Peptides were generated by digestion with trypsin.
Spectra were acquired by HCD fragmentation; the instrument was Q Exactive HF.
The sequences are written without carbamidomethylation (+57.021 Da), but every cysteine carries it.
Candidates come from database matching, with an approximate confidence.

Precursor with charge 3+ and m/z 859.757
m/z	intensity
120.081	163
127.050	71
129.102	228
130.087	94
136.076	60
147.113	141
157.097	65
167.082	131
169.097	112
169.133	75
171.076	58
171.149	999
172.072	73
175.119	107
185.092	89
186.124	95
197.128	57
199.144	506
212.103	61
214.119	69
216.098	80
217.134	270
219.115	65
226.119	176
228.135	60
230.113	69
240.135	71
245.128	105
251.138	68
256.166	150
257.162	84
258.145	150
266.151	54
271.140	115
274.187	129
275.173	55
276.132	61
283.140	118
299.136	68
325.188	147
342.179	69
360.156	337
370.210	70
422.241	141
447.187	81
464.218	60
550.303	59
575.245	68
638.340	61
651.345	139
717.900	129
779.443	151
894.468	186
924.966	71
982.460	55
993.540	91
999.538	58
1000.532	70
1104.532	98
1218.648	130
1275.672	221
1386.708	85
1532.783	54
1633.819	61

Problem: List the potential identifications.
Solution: VVGNPFDSQTEQGPQVDKTQFQK
P(correct): 0.99

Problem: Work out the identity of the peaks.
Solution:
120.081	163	F immonium
127.050	71	unassigned
129.102	228	y1-H2O
130.087	94	y1-NH3
136.076	60	unassigned
147.113	141	y1
157.097	65	internal-VG
167.082	131	unassigned
169.097	112	unassigned
169.133	75	unassigned
171.076	58	unassigned
171.149	999	a2
172.072	73	internal-GN
175.119	107	unassigned
185.092	89	unassigned
186.124	95	unassigned
197.128	57	unassigned
199.144	506	b2
212.103	61	internal-NP
214.119	69	unassigned
216.098	80	internal-SQ
217.134	270	internal-PF-CO
219.115	65	unassigned
226.119	176	internal-PQ
228.135	60	internal-QV
230.113	69	internal-QT
240.135	71	unassigned
245.128	105	internal-PF
251.138	68	unassigned
256.166	150	b3
257.162	84	y2-H2O
258.145	150	y2-NH3
266.151	54	unassigned
271.140	115	internal-VGN
274.187	129	unassigned
275.173	55	y2
276.132	61	internal-QF
283.140	118	internal-QGP
299.136	68	unassigned
325.188	147	internal-PQV
342.179	69	unassigned
360.156	337	internal-PFD
370.210	70	b4
422.241	141	y3
447.187	81	internal-PFDS
464.218	60	unassigned
550.303	59	y4
575.245	68	internal-PFDSQ
638.340	61	y11^2
651.345	139	y5
717.900	129	unassigned
779.443	151	y6
894.468	186	y7
924.966	71	y16^2
982.460	55	unassigned
993.540	91	y8
999.538	58	unassigned
1000.532	70	unassigned
1104.532	98	y19^2
1218.648	130	y10
1275.672	221	y11
1386.708	85	y12-NH3
1532.783	54	y13
1633.819	61	y14

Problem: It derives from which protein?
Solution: Aldehyde dehydrogenase domain-containing protein (ALDH2, A0ABI8ADG5), residues 347 to 369.

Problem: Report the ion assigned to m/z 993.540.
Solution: The ion at m/z 993.540 is y8, corresponding to the last 8 residues (VDKTQFQK), charge 1+.

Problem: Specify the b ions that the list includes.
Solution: b2, b3 and b4.